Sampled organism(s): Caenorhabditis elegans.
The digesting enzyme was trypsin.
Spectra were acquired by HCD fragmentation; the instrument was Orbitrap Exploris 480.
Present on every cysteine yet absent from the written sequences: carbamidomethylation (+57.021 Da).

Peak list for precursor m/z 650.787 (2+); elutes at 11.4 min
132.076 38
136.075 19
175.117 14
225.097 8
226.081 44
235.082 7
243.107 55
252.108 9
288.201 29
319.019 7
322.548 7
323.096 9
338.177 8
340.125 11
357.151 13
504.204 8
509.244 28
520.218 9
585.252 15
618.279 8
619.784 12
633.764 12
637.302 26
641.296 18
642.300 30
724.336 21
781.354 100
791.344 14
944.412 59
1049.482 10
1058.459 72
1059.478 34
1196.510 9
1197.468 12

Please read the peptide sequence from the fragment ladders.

Precursor record: m/z 650.787 | charge 2+ | neutral mass 1299.559 Da.

y ions in order from the C-terminus, measured from water plus a proton (19.018):
y1 175.117: +156.099 = R
y2 338.177: +163.060 = Y
y4 509.244: +171.067 = possibly G + N (order not shown)
y5 637.302: +128.058 = Q
y6 724.336: +87.034 = S
y7 781.354: +57.018 = G
y8 944.412: +163.058 = Y
y9 1058.459: +114.047 = N
Taking the last y ion from MH+ leaves 242.11 = possibly E + L/I, or N + Q (order not shown)

b ladder, starting at 1.007 for a proton, read from the N-terminus:
b2 243.107: +242.100 = possibly N + Q (order not shown)
b3 357.151: +114.044 = N
b4 520.218: +163.067 = Y

Together the steps give [242.100 Da]NYGSQ[171.067 Da]YR, with each open stretch written as its mass.

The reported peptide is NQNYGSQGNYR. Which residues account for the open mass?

NQ weighs 242.102, for the gap of 242.100.
GN weighs 171.064, for the gap of 171.067.
Whole peptide: calculated 1299.559 Da, measured 1299.559.

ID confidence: very strong
Peak annotations:
- Imm-Y, 136.075
- y1, 175.117
- b2-18, 225.097
- b2-17, 226.081
- b2, 243.107
- y2, 338.177
- b3-17, 340.125
- b3, 357.151
- y4, 509.244
- b4, 520.218
- y10-17^2+, 585.252
- y5, 637.302
- y6, 724.336
- y7, 781.354
- y8, 944.412
- y9, 1058.459